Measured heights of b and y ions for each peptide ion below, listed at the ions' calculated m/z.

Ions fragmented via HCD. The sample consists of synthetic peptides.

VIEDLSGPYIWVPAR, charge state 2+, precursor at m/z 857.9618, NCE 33
Mz 175.119 Int 16 = y(1)
Mz 213.160 Int 34 = b(2)
Mz 246.156 Int 2 = y(2)
Mz 342.202 Int 5 = b(3)
Mz 343.209 Int 100 = y(3)
Mz 442.277 Int 26 = y(4)
Mz 457.229 Int 28 = b(4)
Mz 501.282 Int 1 = y(8)(2+)
Mz 570.313 Int 4 = b(5)
Mz 628.357 Int 37 = y(5)
Mz 657.345 Int 2 = b(6)
Mz 714.367 Int 2 = b(7)
Mz 741.441 Int 10 = y(6)
Mz 904.504 Int 3 = y(7)
Mz 974.483 Int 2 = b(9)
Mz 1001.557 Int 35 = y(8)
Mz 1058.578 Int 48 = y(9)
Mz 1087.567 Int 1 = b(10)
Mz 1145.610 Int 60 = y(10)
Mz 1258.694 Int 12 = y(11)
Mz 1373.721 Int 11 = y(12)
Mz 1502.764 Int 14 = y(13)

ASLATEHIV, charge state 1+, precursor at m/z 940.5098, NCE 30
Mz 343.198 Int 8 = b(4)
Mz 368.229 Int 47 = y(3)
Mz 497.272 Int 13 = y(4)
Mz 573.288 Int 16 = b(6)
Mz 598.320 Int 10 = y(5)
Mz 710.347 Int 100 = b(7)
Mz 823.431 Int 50 = b(8)

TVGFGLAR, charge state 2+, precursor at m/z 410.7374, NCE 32
Mz 175.119 Int 13 = y(1)
Mz 201.123 Int 12 = b(2)
Mz 246.156 Int 2 = y(2)
Mz 258.145 Int 3 = b(3)
Mz 359.240 Int 1 = y(3)
Mz 416.262 Int 12 = y(4)
Mz 563.330 Int 8 = y(5)
Mz 620.352 Int 100 = y(6)
Mz 719.420 Int 3 = y(7)

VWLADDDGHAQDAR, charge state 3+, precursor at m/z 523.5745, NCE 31
Mz 175.119 Int 9 = y(1)
Mz 246.156 Int 65 = y(2)
Mz 286.155 Int 51 = b(2)
Mz 349.172 Int 5 = y(6)(2+)
Mz 361.183 Int 4 = y(3)
Mz 377.683 Int 6 = y(7)(2+)
Mz 399.239 Int 4 = b(3)
Mz 435.197 Int 7 = y(8)(2+)
Mz 489.242 Int 8 = y(4)
Mz 492.710 Int 12 = y(9)(2+)
Mz 550.224 Int 33 = y(10)(2+)
Mz 560.279 Int 21 = y(5)
Mz 585.742 Int 83 = y(11)(2+)
Mz 642.284 Int 100 = y(12)(2+)
Mz 697.338 Int 6 = y(6)
Mz 735.324 Int 11 = y(13)(2+)
Mz 754.359 Int 10 = y(7)
Mz 869.386 Int 5 = y(8)
Mz 984.413 Int 4 = y(9)
Mz 1099.440 Int 7 = y(10)
Mz 1170.477 Int 6 = y(11)

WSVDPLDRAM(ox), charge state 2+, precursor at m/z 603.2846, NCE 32
Mz 166.053 Int 4 = y(1)
Mz 237.090 Int 1 = y(2)
Mz 274.119 Int 22 = b(2)
Mz 359.681 Int 19 = y(6)(2+)
Mz 393.191 Int 7 = y(3)
Mz 417.195 Int 3 = y(7)(2+)
Mz 488.214 Int 6 = b(4)
Mz 508.218 Int 8 = y(4)
Mz 621.302 Int 8 = y(5)
Mz 718.355 Int 100 = y(6)
Mz 833.382 Int 29 = y(7)
Mz 932.451 Int 17 = y(8)
Mz 1019.483 Int 17 = y(9)

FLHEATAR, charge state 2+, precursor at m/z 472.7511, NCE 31
Mz 175.119 Int 6 = y(1)
Mz 246.156 Int 1 = y(2)
Mz 261.160 Int 2 = b(2)
Mz 342.675 Int 100 = y(6)(2+)
Mz 347.204 Int 3 = y(3)
Mz 398.219 Int 10 = b(3)
Mz 399.217 Int 13 = y(7)(2+)
Mz 418.241 Int 29 = y(4)
Mz 527.261 Int 1 = b(4)
Mz 547.283 Int 60 = y(5)
Mz 684.342 Int 45 = y(6)
Mz 797.426 Int 4 = y(7)

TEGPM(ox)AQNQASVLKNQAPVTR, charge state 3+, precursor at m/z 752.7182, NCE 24
Mz 231.098 Int 42 = b(2)
Mz 288.119 Int 11 = b(3)
Mz 457.264 Int 16 = y(8)(2+)
Mz 472.288 Int 26 = y(4)
Mz 513.806 Int 16 = y(9)(2+)
Mz 532.207 Int 5 = b(5)
Mz 543.325 Int 21 = y(5)
Mz 563.341 Int 11 = y(10)(2+)
Mz 603.244 Int 11 = b(6)
Mz 606.857 Int 16 = y(11)(2+)
Mz 642.375 Int 16 = y(12)(2+)
Mz 671.383 Int 11 = y(6)
Mz 706.404 Int 16 = y(13)(2+)
Mz 763.426 Int 58 = y(14)(2+)
Mz 785.426 Int 47 = y(7)
Mz 827.455 Int 63 = y(15)(2+)
Mz 862.974 Int 79 = y(16)(2+)
Mz 913.521 Int 16 = y(8)
Mz 936.491 Int 21 = y(17)(2+)
Mz 985.018 Int 21 = y(18)(2+)
Mz 1013.529 Int 100 = y(19)(2+)
Mz 1026.605 Int 11 = y(9)

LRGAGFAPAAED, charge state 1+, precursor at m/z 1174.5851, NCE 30
Mz 270.192 Int 24 = b(2)
Mz 398.251 Int 16 = b(4)
Mz 502.214 Int 97 = y(5)
Mz 573.251 Int 27 = y(6)
Mz 602.341 Int 13 = b(6)
Mz 673.378 Int 36 = b(7)
Mz 912.505 Int 17 = b(10)
Mz 1041.548 Int 100 = b(11)

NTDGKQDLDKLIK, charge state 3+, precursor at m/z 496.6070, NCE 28
Mz 147.113 Int 17 = y(1)
Mz 216.098 Int 19 = b(2)
Mz 251.192 Int 3 = y(4)(2+)
Mz 260.197 Int 7 = y(2)
Mz 308.705 Int 2 = y(5)(2+)
Mz 331.125 Int 1 = b(3)
Mz 365.247 Int 10 = y(6)(2+)
Mz 373.281 Int 5 = y(3)
Mz 422.761 Int 3 = y(7)(2+)
Mz 486.790 Int 8 = y(8)(2+)
Mz 501.376 Int 9 = y(4)
Mz 550.837 Int 6 = y(9)(2+)
Mz 558.270 Int 3 = b(10)(2+)
Mz 579.348 Int 34 = y(10)(2+)
Mz 614.812 Int 5 = b(11)(2+)
Mz 616.403 Int 13 = y(5)
Mz 636.862 Int 100 = y(11)(2+)
Mz 671.354 Int 4 = b(12)(2+)
Mz 687.385 Int 50 = y(12)(2+)
Mz 729.487 Int 5 = y(6)
Mz 759.327 Int 5 = b(7)
Mz 844.514 Int 7 = y(7)
Mz 972.572 Int 6 = y(8)
Mz 987.438 Int 1 = b(9)